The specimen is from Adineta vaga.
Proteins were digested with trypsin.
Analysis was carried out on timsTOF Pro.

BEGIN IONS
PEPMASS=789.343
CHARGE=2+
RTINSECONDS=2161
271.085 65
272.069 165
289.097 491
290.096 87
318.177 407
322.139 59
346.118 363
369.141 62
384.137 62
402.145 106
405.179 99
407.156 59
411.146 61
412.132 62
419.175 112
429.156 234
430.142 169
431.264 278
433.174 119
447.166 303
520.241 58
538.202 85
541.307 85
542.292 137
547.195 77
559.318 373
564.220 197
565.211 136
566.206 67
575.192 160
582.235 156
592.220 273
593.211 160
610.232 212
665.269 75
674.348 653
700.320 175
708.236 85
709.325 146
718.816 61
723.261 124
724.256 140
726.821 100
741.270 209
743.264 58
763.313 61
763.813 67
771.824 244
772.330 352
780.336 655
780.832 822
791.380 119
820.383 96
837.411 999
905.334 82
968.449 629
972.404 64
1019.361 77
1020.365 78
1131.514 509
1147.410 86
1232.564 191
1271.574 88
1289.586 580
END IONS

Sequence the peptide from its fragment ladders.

Converting the precursor at m/z 789.343 (2+) to neutral mass gives 1576.671 Da.

y series, C-terminal residue first, counted from water plus a proton (19.018):
y? 318.177: +299.159 = a mass that would fit L/I + W
y? 431.264: +113.087 = L/I
y? 559.318: +128.054 = Q
y? 674.348: +115.030 = D
y? 837.411: +163.063 = Y
y? 968.449: +131.038 = M
y? 1131.514: +163.065 = Y
y? 1232.564: +101.050 = T
y? 1289.586: +57.022 = G
From the end of the y ladder to the whole peptide (MH+): 288.09 = a mass that would fit C(+57.02) + Q

b-ion series, N-terminus onward, starting at 1.007 (a proton):
b2 289.097: +288.090 = a mass that would fit C(+57.02) + Q
b3 346.118: +57.021 = G
b4 447.166: +101.048 = T
b5 610.232: +163.066 = Y
b6 741.270: +131.038 = M
b8 1019.361: +278.091 = a mass that would fit D + Y, or F + M, or M + M(+15.99)
b9 1147.410: +128.049 = Q

Sequence with mass gaps: (288.090 Da)GTYMYDQL(299.159 Da). Mass does not tell L from I, so L stands for either.

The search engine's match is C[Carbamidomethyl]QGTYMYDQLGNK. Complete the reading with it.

288.090: C[Carbamidomethyl]Q, 288.089 by calculation
299.159: GNK, 299.159 by calculation
Its calculated mass is 1576.665 Da, and the precursor gives 1576.671.

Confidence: 0.99
Peak annotations: 837.411 = y7; 780.832 = precursor-NH3(2+); 780.336 = precursor-H2O(2+); 674.348 = y6; 968.449 = y8; 1289.586 = y11; 1131.514 = y9; 289.097 = b2; 318.177 = y3; 559.318 = y5; 346.118 = b3; 447.166 = b4; 431.264 = y4; 592.220 = b5-H2O; 429.156 = b4-H2O; 610.232 = b5; 741.270 = b6; 1232.564 = y10; 700.320 = y12-H2O(2+); 430.142 = b4-NH3; 272.069 = b2-NH3; 582.235 = a5; 709.325 = y12(2+); 542.292 = y5-NH3; 723.261 = b6-H2O; 820.383 = y7-NH3; 1271.574 = y11-H2O; 1147.410 = b9; 1020.365 = b8+i; 1019.361 = b8; 271.085 = b2-H2O; 322.139 = internal GTY; 407.156 = internal YDQ; 520.241 = internal YDQL